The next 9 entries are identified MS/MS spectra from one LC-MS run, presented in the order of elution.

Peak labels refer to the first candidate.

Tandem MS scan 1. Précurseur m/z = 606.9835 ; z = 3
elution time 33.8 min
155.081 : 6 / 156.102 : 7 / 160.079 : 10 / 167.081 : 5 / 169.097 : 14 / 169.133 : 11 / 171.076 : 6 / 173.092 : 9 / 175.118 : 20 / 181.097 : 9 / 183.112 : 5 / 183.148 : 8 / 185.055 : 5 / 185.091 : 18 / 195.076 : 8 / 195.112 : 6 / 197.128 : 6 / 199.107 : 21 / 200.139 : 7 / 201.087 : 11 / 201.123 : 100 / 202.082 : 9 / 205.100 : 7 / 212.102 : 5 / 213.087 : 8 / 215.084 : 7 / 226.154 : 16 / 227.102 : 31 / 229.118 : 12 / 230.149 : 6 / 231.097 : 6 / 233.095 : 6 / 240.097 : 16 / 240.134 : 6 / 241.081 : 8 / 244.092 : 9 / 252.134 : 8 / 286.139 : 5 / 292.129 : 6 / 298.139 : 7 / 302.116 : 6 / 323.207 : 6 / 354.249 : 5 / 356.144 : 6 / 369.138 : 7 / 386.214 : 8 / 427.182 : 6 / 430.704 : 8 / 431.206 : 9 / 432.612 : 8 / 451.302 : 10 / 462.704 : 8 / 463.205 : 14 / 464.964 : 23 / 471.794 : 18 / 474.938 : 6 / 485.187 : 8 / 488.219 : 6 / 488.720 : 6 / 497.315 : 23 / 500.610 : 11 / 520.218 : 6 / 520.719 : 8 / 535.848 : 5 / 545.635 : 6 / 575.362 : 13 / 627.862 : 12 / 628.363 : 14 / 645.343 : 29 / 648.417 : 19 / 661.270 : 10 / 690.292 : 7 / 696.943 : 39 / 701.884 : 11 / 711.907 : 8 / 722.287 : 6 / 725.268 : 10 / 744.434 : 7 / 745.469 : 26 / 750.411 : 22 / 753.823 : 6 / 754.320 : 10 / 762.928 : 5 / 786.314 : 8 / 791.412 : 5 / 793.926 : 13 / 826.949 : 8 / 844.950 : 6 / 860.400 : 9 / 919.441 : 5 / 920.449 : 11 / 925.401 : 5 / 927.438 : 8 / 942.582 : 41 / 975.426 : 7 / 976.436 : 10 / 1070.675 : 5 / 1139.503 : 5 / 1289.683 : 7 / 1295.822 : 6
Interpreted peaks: y1 +R = 175.118, y7 = 744.434, y13 = 1289.683, y13^2+ = 645.343, y14^2+ +I = 701.884, y15^2+ +P = 750.411, y15^3+ = 500.610, y16^2+ +S = 793.926, b2 +MT = 233.095, b2-H2O = 215.084, b3-H2O = 302.116, a2 = 205.100, a3 = 292.129
Proposed sequence: MTSPIGSGSEKSAKSPVR
Match confidence: strong, 90%

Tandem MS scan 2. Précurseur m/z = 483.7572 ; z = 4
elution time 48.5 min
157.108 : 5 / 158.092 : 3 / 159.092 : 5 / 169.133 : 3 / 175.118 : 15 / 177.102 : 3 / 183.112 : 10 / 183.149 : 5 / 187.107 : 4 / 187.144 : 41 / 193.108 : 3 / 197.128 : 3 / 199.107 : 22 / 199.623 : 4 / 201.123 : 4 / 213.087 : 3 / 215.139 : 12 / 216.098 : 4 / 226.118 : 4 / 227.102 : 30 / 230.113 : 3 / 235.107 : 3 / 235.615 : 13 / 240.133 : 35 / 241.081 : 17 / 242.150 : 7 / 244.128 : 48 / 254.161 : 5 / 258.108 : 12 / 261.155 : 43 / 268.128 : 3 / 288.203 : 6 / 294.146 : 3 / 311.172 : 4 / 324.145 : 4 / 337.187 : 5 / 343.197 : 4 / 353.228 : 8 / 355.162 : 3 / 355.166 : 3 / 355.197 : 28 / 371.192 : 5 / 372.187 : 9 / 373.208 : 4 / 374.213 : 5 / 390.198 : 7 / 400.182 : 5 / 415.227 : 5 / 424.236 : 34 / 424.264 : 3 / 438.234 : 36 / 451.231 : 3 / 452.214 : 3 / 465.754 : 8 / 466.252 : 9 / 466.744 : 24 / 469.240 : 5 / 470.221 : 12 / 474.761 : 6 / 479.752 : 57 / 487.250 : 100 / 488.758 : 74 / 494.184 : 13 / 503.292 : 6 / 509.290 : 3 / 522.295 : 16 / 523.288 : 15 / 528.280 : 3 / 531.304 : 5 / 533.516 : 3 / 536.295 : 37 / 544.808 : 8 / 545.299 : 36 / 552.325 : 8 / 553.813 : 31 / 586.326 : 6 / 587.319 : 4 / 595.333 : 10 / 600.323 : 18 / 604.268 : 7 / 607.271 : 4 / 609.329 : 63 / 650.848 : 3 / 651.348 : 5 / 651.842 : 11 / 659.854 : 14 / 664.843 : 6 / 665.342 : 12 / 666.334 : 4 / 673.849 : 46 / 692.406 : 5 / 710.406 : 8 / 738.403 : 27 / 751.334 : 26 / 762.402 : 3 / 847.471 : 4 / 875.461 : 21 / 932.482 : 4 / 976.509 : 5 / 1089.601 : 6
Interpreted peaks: y2 +KN = 261.155, y3 +E = 390.198, y4 +P = 487.250, y4^2+ = 244.128, b2 +RP = 254.161, b3 +V = 353.228, b4 +A = 424.264, b5 +Q = 552.325, b6 +W = 738.403, b7 +H = 875.461, b7^2+ = 438.234, b8 +T = 976.509, b8^2+ = 488.758, b9 +L = 1089.601, b9^2+ = 545.299, b10^2+ +Q = 609.329, b11^2+ +E = 673.849, y3-H2O = 372.187, y4-H2O = 469.240, y4-NH3 = 470.221, y4-NH3^2+ = 235.615, b8-H2O^2+ = 479.752, b9-H2O^2+ = 536.295, b10-H2O^2+ = 600.323, b11-H2O^2+ = 664.843, b11-NH3^2+ = 665.342, a6 = 710.406, a7 = 847.471, internal-PV-CO = 169.133, internal-TL-CO = 187.144, internal-PV = 197.128, internal-PE-CO = 199.107, internal-TL = 215.139, internal-PE = 227.102, internal-QE-CO = 230.113, internal-LQ = 242.150, internal-QE = 258.108, internal-WH = 324.145, internal-PEK-H2O = 337.187, internal-TLQ = 343.197, internal-PEK = 355.197, internal-LQE = 371.192, immonium W = 159.092
Proposed sequence: RPVAQWHTLQEVPEKN
Match confidence: very strong, 99%

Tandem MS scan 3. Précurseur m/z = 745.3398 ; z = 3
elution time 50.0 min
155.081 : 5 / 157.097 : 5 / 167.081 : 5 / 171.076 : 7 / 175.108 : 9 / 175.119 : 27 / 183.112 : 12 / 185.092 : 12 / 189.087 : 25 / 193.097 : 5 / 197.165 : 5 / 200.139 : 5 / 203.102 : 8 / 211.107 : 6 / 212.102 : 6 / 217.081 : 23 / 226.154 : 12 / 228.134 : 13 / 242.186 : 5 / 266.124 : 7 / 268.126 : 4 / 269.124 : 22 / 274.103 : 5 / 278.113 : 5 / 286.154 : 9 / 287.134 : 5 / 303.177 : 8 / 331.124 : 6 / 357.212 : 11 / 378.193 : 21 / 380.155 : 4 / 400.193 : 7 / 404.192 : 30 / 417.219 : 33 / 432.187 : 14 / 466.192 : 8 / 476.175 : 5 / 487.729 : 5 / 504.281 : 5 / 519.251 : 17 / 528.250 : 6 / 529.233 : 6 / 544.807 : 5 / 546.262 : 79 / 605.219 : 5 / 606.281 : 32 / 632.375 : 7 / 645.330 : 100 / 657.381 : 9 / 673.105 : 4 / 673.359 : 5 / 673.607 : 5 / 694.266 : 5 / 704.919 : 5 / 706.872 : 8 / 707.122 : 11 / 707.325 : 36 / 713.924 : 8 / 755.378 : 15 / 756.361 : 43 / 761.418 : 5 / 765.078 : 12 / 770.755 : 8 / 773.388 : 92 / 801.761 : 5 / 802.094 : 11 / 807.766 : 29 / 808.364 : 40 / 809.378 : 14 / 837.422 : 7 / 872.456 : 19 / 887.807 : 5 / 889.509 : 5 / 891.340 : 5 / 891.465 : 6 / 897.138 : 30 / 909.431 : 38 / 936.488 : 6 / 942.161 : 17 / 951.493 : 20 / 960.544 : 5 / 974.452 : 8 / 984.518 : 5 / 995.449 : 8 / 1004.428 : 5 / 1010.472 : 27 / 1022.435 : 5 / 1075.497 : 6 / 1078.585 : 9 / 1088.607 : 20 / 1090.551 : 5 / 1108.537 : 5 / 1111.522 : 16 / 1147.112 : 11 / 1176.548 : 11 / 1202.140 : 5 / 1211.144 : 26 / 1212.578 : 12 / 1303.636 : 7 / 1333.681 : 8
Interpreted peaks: y1 +R = 175.119, y4 +SQE = 519.251, y5 +S = 606.281, y6 +T = 707.325, y8 +TT = 909.431, y9 +T = 1010.472, y10 +T = 1111.522, y11 +T = 1212.578, b2 +SE = 217.081, b3 +G = 274.103, b4 +G = 331.124, b7 +YEA = 694.266, b11 = 1022.435, y2-H2O = 286.154, y2-NH3 = 287.134, b5-H2O = 476.175, b6-H2O = 605.219, b10-H2O = 891.340, b11-H2O = 1004.428, a2 = 189.087, internal-GGI = 228.134, internal-GGY = 278.113
Proposed sequence: SEGGYEATGGITTTTTTSSQER
Match confidence: very strong, 99%

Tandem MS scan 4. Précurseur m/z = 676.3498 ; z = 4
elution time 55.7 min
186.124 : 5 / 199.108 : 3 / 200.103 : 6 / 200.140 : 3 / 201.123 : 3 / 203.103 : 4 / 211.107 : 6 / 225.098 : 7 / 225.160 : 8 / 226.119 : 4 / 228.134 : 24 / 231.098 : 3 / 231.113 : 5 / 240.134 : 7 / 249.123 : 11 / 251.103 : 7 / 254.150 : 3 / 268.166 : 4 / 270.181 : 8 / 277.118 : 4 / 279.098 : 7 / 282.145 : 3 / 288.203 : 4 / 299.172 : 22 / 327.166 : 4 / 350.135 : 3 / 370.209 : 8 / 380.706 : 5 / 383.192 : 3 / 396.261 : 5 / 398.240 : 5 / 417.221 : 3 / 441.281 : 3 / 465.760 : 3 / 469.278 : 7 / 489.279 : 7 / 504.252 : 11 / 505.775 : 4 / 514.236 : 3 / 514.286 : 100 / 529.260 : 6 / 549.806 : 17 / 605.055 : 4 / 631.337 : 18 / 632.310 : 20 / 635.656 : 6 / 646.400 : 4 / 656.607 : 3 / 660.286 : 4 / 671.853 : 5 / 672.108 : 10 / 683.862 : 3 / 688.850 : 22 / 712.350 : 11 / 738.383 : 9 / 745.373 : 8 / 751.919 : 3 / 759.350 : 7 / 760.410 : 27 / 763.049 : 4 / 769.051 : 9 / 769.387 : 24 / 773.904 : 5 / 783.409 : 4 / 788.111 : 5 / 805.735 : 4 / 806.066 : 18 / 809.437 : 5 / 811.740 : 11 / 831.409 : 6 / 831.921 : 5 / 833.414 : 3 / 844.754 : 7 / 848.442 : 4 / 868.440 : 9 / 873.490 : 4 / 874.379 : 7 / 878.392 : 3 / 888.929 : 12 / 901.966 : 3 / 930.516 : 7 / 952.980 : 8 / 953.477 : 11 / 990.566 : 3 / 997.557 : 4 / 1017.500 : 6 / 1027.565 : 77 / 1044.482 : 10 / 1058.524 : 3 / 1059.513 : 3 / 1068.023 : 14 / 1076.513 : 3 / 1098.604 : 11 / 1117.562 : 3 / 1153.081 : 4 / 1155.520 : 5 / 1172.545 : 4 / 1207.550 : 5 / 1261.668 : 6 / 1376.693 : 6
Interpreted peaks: y4 = 417.221, y5 +S = 504.252, y6 +Q = 632.310, y7 +K = 760.410, y7^2+ = 380.706, y8 +I = 873.490, y9 +G = 930.516, y9^2+ = 465.760, y10 +P = 1027.565, y10^2+ = 514.286, y11 +A = 1098.604, y11^2+ = 549.806, y12 +Y = 1261.668, y12^2+ = 631.337, y13 +D = 1376.693, y13^2+ = 688.850, y14^2+ +V = 738.383, y15^2+ +A = 773.904, y16^2+ +D = 831.409, y17^2+ +D = 888.929, y18^2+ +K = 952.980, y18^3+ = 635.656, y19^2+ +E = 1017.500, y20^2+ +T = 1068.023, y20^3+ = 712.350, y21^2+ +V = 1117.562, y21^3+ = 745.373, y22^2+ +A = 1153.081, y22^3+ = 769.051, y23^3+ +Q = 811.740, y25^3+ +AV = 868.440, b3 +VAV = 270.181, b4 +Q = 398.240, b5 +A = 469.278, y10-NH3^2+ = 505.775, y20-NH3^2+ = 1059.513, a5 = 441.281, precursor-H2O^4+ = 671.853, internal-QA = 200.103, internal-VQ-CO = 200.140, internal-VT = 201.123, internal-TE-CO = 203.103, internal-APG = 226.119, internal-VQ = 228.134, internal-TE = 231.098, internal-DY-CO = 251.103, internal-PGI = 268.166, internal-DY = 279.098, internal-AVQ = 299.172, internal-DYA = 350.135, internal-AVQA = 370.209, internal-PGIK = 396.261, precursor-H2O^4+ 13C = 672.108, y18^2+ 13C = 953.477
Proposed sequence: VAVQAVTEKDDAVDYAPGIKQSGNAR
Match confidence: very strong, 99%

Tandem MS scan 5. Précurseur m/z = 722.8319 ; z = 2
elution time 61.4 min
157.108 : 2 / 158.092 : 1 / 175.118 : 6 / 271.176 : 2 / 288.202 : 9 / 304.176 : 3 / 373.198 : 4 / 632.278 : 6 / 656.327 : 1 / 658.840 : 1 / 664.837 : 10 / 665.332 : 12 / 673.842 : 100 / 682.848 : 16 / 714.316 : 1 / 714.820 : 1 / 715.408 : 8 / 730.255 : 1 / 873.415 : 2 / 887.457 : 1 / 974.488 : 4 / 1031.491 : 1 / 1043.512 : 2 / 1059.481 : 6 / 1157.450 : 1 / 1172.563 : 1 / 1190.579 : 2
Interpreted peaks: y1 +R = 175.118, y2 +L = 288.202, y6 = 715.408, y8 +GD = 887.457, y9 +S = 974.488, b2 +RF = 304.176, b6 = 730.255, b10 = 1157.450, y1-H2O = 157.108, y1-NH3 = 158.092, y2-NH3 = 271.176, y10-H3PO4 = 1043.512, y11-H3PO4 = 1190.579, b3-H3PO4 = 373.198, b6-H3PO4 = 632.278, b8-H3PO4 = 873.415, b10-H3PO4 = 1059.481, b11-H3PO4 = 1172.563, precursor-H3PO4^2+ = 673.842, precursor-NH3^2+ = 714.316, precursor-NH3^2+ 13C = 714.820
Proposed sequence: RFS[+79.9663]SGDLQGELR
Match confidence: very strong, 98%

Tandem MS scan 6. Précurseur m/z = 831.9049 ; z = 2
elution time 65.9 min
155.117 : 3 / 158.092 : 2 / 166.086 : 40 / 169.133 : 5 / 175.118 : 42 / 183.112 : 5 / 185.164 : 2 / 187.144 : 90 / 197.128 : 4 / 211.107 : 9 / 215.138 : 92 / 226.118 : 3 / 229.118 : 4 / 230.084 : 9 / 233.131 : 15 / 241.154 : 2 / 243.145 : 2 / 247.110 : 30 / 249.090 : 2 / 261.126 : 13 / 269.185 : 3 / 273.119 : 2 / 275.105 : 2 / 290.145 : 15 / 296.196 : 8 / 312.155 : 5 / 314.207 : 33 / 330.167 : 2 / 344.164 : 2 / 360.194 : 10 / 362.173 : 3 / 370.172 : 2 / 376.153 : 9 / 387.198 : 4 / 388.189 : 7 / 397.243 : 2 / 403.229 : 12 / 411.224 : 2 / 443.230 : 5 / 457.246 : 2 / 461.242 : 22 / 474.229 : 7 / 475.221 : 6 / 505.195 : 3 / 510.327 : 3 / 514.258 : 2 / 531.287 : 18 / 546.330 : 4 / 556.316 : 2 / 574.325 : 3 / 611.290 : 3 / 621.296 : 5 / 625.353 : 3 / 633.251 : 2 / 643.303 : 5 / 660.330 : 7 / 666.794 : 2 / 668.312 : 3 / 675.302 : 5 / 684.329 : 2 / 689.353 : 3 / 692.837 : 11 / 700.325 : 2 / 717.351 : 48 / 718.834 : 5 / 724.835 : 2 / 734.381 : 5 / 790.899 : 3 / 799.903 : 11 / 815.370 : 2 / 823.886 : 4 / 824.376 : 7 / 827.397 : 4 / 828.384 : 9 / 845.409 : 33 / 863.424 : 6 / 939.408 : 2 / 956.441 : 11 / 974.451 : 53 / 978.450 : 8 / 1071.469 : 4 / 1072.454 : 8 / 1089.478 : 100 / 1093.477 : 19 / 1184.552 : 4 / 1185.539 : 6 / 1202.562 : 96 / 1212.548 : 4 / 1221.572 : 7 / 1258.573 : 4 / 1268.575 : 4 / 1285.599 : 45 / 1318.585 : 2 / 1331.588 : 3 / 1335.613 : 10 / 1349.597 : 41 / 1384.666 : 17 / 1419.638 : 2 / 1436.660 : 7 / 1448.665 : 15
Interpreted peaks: y1 +R = 175.118, y2 +D = 290.145, y3 +L = 403.229, y4 +Q = 531.287, y5 +E = 660.330, y6 +G = 717.351, y7 +Q = 845.409, y8 +E = 974.451, y9 +D = 1089.478, y10 +L = 1202.562, y11 +M[+15.9949] = 1349.597, y11^2+ = 675.302, y12 +V = 1448.665, y12^2+ = 724.835, b2 +TL = 215.138, b3 +V = 314.207, b4 +M[+15.9949] = 461.242, b5 +L = 574.325, b6 +D = 689.353, y1-NH3 = 158.092, y2-NH3 = 273.119, y4-NH3 = 514.258, y5-NH3 = 643.303, y6-NH3 = 700.325, y7-H2O = 827.397, y7-NH3 = 828.384, y8-H2O = 956.441, y9-H2O = 1071.469, y9-NH3 = 1072.454, y10-H2O = 1184.552, y10-NH3 = 1185.539, y11-CH4SO = 1285.599, y11-H2O = 1331.588, y11-NH3^2+ = 666.794, y12-CH4SO = 1384.666, y12-CH4SO^2+ = 692.837, b2-H2O = 197.128, b3-H2O = 296.196, b4-CH4SO = 397.243, b4-H2O = 443.230, b5-CH4SO = 510.327, b5-H2O = 556.316, b6-CH4SO = 625.353, a2 = 187.144, a5 = 546.330, precursor-CH4SO^2+ = 799.903, internal-LD = 229.118, internal-M[+15.9949]L-CO = 233.131, internal-VM[+15.9949] = 247.110, internal-M[+15.9949]L = 261.126, internal-LVM[+15.9949] = 360.194, internal-M[+15.9949]LD = 376.153, internal-VM[+15.9949]LD = 475.221, internal-M[+15.9949]LDE = 505.195
Proposed sequence: TLVM[+15.9949]LDEQGEQLDR
Match confidence: very strong, 99%

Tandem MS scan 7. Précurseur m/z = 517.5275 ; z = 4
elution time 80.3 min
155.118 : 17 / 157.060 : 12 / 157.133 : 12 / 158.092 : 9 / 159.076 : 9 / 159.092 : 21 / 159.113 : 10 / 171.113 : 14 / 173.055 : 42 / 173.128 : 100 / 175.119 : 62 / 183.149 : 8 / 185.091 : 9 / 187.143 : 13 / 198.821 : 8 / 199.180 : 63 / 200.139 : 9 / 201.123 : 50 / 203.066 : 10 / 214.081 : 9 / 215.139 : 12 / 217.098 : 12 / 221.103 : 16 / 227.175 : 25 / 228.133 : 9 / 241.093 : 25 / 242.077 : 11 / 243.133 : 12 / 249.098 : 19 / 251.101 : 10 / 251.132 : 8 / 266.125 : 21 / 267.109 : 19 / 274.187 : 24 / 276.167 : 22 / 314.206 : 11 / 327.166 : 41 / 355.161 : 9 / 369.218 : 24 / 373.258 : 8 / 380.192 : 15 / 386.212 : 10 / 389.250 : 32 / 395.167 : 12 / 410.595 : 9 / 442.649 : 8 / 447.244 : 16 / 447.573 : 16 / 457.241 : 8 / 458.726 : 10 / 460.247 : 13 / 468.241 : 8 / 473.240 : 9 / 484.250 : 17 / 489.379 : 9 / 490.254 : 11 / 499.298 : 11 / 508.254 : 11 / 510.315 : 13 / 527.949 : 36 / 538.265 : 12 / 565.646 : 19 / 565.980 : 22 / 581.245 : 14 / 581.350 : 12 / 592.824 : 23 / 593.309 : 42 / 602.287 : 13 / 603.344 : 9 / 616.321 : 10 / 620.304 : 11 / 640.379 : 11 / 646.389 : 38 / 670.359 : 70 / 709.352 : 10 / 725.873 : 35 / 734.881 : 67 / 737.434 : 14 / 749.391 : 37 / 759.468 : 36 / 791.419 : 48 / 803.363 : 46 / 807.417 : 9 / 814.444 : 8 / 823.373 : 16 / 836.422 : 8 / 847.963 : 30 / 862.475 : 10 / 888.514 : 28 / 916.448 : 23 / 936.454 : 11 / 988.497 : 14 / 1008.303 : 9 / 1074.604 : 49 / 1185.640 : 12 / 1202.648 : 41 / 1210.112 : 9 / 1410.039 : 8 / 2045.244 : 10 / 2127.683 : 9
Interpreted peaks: y1 +R = 175.119, y2 +T = 276.167, y3 +L = 389.250, y5 +EK = 646.389, y6 +L = 759.468, y7 +E = 888.514, y8 +W = 1074.604, y9 +Q = 1202.648, y10^2+ +H = 670.359, y10^3+ = 447.244, y11^2+ +E = 734.881, y11^3+ = 490.254, y12^2+ +I = 791.419, y12^3+ = 527.949, y13^2+ +I = 847.963, y13^3+ = 565.646, y14^3+ +L = 603.344, b2 +GD = 173.055, y1-NH3 = 158.092, y9-H2O^2+ = 592.824, y9-NH3^2+ = 593.309, y11-H2O^2+ = 725.873, b3-H2O = 242.077, b4-H2O = 355.161, b5-H2O = 468.241, internal-SL-CO = 173.128, internal-LT-CO = 187.143, internal-LI-CO = 199.180, internal-SL = 201.123, internal-DS = 203.066, internal-LT = 215.139, internal-LI = 227.175, internal-IE = 243.133, internal-EH-H2O = 249.098, internal-HQ = 266.125, internal-EH = 267.109, internal-SLI = 314.206, internal-IEH = 380.192, internal-EHQ = 395.167, internal-IEHQ = 508.254, internal-EHQW = 581.245, immonium W = 159.092, y13^3+ 13C = 565.980
Proposed sequence: GDSLIIEHQWELEKLTR
Match confidence: very strong, 99%

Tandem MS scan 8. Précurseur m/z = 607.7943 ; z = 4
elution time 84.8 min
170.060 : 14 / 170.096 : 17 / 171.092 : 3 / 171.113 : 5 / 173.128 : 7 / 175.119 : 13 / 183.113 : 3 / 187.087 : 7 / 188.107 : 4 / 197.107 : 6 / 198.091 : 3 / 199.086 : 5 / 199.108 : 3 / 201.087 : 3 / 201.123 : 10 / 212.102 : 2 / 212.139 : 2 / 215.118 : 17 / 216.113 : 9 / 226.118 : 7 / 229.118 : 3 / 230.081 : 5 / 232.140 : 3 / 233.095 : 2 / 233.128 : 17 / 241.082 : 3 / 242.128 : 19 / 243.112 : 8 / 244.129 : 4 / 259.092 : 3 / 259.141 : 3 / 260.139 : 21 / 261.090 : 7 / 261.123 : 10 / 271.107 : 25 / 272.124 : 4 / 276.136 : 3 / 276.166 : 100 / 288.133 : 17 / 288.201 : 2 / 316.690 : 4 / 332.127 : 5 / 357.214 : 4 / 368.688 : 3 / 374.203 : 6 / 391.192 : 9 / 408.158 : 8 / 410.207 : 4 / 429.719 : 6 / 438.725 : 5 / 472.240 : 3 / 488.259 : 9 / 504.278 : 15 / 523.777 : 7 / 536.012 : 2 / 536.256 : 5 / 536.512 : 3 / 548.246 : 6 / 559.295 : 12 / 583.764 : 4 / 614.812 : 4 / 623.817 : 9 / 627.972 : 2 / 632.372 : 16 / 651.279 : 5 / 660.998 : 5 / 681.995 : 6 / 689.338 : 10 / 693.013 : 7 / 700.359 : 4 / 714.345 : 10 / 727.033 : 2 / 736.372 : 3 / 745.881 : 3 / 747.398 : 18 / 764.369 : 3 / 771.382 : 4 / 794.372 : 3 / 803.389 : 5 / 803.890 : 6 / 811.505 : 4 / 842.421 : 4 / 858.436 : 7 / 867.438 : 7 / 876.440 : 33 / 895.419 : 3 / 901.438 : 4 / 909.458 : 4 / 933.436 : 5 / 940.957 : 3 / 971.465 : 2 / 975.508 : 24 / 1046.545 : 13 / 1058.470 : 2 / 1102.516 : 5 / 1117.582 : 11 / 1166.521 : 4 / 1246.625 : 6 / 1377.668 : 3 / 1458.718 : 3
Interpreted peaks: y1 +R = 175.119, y2 +T = 276.166, y3 +D = 391.192, y4 +L = 504.278, y5 +K = 632.372, y5^2+ = 316.690, y6 +D = 747.398, y6^2+ = 374.203, y7 +E = 876.440, y7^2+ = 438.725, y8 +V = 975.508, y8^2+ = 488.259, y9 +A = 1046.545, y9^2+ = 523.777, y10 +A = 1117.582, y10^2+ = 559.295, y11 +E = 1246.625, y11^2+ = 623.817, y12 +M = 1377.668, y12^2+ = 689.338, y13^2+ +I = 745.881, y14^2+ +D = 803.389, y15^2+ +K = 867.438, y16^2+ +M[+15.9949] = 940.957, y17^3+ +Y = 681.995, y18^3+ +P = 714.345, y18^4+ = 536.012, b2 +WT = 288.133, b4 +PY = 548.246, y2-NH3 = 259.141, y4-NH3^2+ = 244.129, y7-H2O = 858.436, y7-H2O^2+ = 429.719, y11-H2O^2+ = 614.812, a2 = 260.139, internal-AV = 171.113, internal-TP = 199.108, internal-EA = 201.087, internal-DI-CO = 201.123, internal-DI = 229.118, internal-ME-CO = 233.095, internal-PY-CO = 233.128, internal-ME = 261.090, internal-PY = 261.123, internal-EAA = 272.124, internal-M[+15.9949]K = 276.136, internal-MEA = 332.127, internal-KDI = 357.214, internal-PYM[+15.9949] = 408.158, internal-VEDK = 472.240, internal-PYM[+15.9949]K = 536.256, internal-PYM[+15.9949]KD = 651.279, internal-PYM[+15.9949]KDI = 764.369, y14^2+ 13C = 803.890
Proposed sequence: WTPYM[+15.9949]KDIMEAAVEDKLDTR
Match confidence: very strong, 99%

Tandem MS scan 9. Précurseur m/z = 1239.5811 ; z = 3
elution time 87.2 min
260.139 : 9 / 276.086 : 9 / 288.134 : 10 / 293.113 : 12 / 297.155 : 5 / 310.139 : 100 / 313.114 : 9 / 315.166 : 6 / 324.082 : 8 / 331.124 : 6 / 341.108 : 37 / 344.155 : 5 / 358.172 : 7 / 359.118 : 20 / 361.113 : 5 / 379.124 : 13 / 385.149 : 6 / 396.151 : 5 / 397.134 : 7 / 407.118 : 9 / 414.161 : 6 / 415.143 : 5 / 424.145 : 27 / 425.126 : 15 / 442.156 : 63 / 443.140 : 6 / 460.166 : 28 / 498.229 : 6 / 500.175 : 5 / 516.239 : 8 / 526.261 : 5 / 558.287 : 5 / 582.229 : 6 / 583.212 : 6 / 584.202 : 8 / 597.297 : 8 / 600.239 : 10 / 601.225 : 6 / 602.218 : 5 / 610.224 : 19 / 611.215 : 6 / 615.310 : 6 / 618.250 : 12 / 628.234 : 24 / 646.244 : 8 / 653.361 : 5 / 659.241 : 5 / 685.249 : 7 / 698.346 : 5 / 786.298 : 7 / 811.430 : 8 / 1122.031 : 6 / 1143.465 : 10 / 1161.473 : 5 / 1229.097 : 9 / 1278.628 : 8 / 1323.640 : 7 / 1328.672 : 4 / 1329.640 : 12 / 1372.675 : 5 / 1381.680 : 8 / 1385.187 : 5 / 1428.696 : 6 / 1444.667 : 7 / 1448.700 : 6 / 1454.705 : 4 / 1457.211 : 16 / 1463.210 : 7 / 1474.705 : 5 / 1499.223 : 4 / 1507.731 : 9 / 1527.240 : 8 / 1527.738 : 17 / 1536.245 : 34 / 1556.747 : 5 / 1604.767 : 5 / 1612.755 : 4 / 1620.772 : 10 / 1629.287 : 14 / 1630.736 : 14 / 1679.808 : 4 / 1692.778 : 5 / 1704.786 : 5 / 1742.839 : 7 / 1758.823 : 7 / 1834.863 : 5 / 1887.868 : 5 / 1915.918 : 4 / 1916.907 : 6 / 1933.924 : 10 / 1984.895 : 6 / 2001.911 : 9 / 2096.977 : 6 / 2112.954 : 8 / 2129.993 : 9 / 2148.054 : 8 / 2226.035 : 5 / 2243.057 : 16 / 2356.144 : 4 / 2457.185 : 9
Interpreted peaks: y2 +YQ = 310.139, y11 = 1329.640, y12 +D = 1444.667, y14 +GE = 1630.736, y15 +K = 1758.823, y16 +E = 1887.868, y17 +N = 2001.911, y19 +LQ = 2243.057, y19^2+ = 1122.031, y20 +I = 2356.144, y21 +T = 2457.185, y21^2+ = 1229.097, y22^2+ +V = 1278.628, y24^2+ +NV = 1385.187, y25^2+ +S = 1428.696, y26^2+ +G = 1457.211, y27^2+ +T = 1507.731, y28^2+ +G = 1536.245, y29^2+ +W = 1629.287, y30^2+ +T = 1679.808, b3 +END = 359.118, b4 +T = 460.166, b5 +W = 646.244, b11 = 1161.473, y2-NH3 = 293.113, y17-NH3 = 1984.895, y18-NH3 = 2112.954, y19-NH3 = 2226.035, y26-NH3^2+ = 1448.700, y27-NH3^2+ = 1499.223, y28-H2O^2+ = 1527.240, y28-NH3^2+ = 1527.738, y29-NH3^2+ = 1620.772, b3-H2O = 341.108, b4-H2O = 442.156, b4-NH3 = 443.140, b5-H2O = 628.234, b6-H2O = 685.249, b7-H2O = 786.298, b11-H2O = 1143.465, a3 = 331.124, a5 = 618.250, internal-TW-CO = 260.139, internal-TW = 288.134, internal-EKG-H2O = 297.155, internal-EKG = 315.166, internal-TQN = 344.155, internal-GSNV = 358.172
Proposed sequence: ENDTWGTGSNVVTILQNEKGEDKANYTQNTVYQ
Match confidence: very strong, 99%

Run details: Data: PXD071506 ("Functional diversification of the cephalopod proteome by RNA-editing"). The study's record names Homo sapiens and Doryteuthis pealeii. The peptides come from proteins digested with trypsin. Instrument and fragmentation method: Orbitrap Exploris 480, HCD.